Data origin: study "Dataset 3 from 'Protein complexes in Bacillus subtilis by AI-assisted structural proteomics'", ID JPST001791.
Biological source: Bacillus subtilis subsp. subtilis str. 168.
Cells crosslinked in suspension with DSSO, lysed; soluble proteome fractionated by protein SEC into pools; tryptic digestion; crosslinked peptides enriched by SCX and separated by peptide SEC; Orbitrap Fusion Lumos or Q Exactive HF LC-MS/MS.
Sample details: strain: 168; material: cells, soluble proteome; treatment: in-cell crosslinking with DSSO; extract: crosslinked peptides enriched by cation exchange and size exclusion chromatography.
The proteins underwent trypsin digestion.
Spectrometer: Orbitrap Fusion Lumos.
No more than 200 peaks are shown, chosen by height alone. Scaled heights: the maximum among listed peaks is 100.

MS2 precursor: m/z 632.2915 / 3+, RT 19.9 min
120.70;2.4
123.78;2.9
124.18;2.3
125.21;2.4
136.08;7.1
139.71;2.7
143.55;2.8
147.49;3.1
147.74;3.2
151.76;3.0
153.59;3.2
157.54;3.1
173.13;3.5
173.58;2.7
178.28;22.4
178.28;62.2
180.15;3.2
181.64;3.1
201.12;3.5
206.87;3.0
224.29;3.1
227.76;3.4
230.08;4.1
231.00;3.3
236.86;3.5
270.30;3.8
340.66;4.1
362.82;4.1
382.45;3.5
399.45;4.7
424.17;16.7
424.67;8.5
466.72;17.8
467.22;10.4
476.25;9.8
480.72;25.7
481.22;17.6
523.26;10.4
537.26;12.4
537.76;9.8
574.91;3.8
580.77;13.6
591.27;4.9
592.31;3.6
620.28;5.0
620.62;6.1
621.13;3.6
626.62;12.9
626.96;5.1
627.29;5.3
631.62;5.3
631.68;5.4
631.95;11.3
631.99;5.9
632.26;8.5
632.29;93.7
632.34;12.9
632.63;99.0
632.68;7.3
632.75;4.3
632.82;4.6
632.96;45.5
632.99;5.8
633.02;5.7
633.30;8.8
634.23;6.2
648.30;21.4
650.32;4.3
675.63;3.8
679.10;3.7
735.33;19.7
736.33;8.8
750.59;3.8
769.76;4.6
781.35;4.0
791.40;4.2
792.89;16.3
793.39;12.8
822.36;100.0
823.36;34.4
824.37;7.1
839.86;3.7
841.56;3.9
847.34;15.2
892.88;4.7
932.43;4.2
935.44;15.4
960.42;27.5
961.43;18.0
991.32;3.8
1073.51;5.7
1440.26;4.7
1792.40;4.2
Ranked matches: {"YM[Oxidation]GEHVNIISSGDETAR": "99%"}
PTMs: oxidation on M2 | Chemical formula: C78H123N23O30S | Calculated mass: 1893.8527 Da | Precursor mass error: -0.0 ppm | Intensity explained: 61% | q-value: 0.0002 | Protein match: Glutamate racemase 1 (racE, P94556) | Protein positions: 198-214 | Species: Bacillus subtilis | Order taken from the database: Y1-M2, G3-H5, V6-N7, E14-R17
Ion assignments: 136.08 is Imm-Y, 173.13 is int. IS-28, 201.12 is int. IS, 424.17 is b7(2+), 424.67 is b7(2+) iso1, 476.25 is y4, 480.72 is b8(2+), 481.22 is b8(2+) iso1, 537.26 is b9(2+), 537.76 is b9(2+) iso1, 580.77 is b10(2+), 591.27 is y5, 626.62 is precursor-17(3+), 626.96 is precursor-17(3+) iso1, 632.29 is precursor(3+), 632.63 is precursor(3+) iso1, 634.23 is b5, 648.30 is y6, 735.33 is y7, 736.33 is y7 iso1, 792.89 is y15(2+), 793.39 is y15(2+) iso1, 822.36 is y8, 823.36 is y8 iso1, 824.37 is y8 iso2, 847.34 is b7, 932.43 is a8, 935.44 is y9, 960.42 is b8, 961.43 is b8 iso1, 1073.51 is b9